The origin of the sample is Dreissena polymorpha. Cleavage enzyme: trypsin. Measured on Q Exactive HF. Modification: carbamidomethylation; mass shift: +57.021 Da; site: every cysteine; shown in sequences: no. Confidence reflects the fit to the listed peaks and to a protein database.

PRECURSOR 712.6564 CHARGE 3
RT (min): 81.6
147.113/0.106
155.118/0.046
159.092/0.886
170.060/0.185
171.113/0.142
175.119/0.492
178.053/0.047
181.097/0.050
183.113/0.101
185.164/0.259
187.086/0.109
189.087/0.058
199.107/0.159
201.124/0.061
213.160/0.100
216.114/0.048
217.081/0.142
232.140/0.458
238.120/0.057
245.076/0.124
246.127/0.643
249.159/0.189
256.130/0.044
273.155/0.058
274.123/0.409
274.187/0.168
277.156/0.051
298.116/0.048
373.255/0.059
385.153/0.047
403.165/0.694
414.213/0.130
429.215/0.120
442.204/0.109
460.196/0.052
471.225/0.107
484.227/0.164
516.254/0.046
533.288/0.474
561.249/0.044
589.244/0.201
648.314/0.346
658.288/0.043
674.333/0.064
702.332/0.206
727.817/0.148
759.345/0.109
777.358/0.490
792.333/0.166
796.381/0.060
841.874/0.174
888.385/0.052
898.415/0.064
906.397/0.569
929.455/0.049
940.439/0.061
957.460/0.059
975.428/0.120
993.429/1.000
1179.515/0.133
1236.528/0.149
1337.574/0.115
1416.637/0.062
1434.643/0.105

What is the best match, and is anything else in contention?
CLEWLPTGWSEEDCVVR
Confidence in the match: 0.99
Also possible: n/a

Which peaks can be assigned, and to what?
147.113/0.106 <none>
155.118/0.046 <none>
159.092/0.886 <Imm-W>
170.060/0.185 <none>
171.113/0.142 <internal-PT-CO>
175.119/0.492 <y_1>
178.053/0.047 <none>
181.097/0.050 <internal-PT-H2O>
183.113/0.101 <none>
185.164/0.259 <none>
187.086/0.109 <none>
189.087/0.058 <internal-SE-CO>
199.107/0.159 <internal-PT>
201.124/0.061 <none>
213.160/0.100 <none>
216.114/0.048 <none>
217.081/0.142 <internal-SE>
232.140/0.458 <none>
238.120/0.057 <internal-PTG-H2O>
245.076/0.124 <internal-ED>
246.127/0.643 <a_2>
249.159/0.189 <none>
256.130/0.044 <internal-PTG>
273.155/0.058 <none>
274.123/0.409 <b_2>
274.187/0.168 <y_2>
277.156/0.051 <none>
298.116/0.048 <none>
373.255/0.059 <y_3>
385.153/0.047 <b_3-H2O>
403.165/0.694 <b_3>
414.213/0.130 <none>
429.215/0.120 <internal-LEW>
442.204/0.109 <none>
460.196/0.052 <none>
471.225/0.107 <none>
484.227/0.164 <none>
516.254/0.046 <y_4-NH3>
533.288/0.474 <y_4>
561.249/0.044 <a_4>
589.244/0.201 <b_4>
648.314/0.346 <y_5>
658.288/0.043 <internal-PTGWSE>
674.333/0.064 <a_5>
702.332/0.206 <b_5>
727.817/0.148 <none>
759.345/0.109 <y_6-H2O>
777.358/0.490 <y_6>
792.333/0.166 <none>
796.381/0.060 <none>
841.874/0.174 <none>
888.385/0.052 <y_7-H2O>
898.415/0.064 <none>
906.397/0.569 <y_7>
929.455/0.049 <a_8>
940.439/0.061 <none>
957.460/0.059 <b_8>
975.428/0.120 <y_8-H2O>
993.429/1.000 <y_8>
1179.515/0.133 <y_9>
1236.528/0.149 <y_10>
1337.574/0.115 <y_11>
1416.637/0.062 <y_12-H2O>
1434.643/0.105 <y_12>

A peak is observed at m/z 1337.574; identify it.
At m/z 1337.574: y_11, corresponding to the last 11 residues (TGWSEEDCVVR), charge 1+.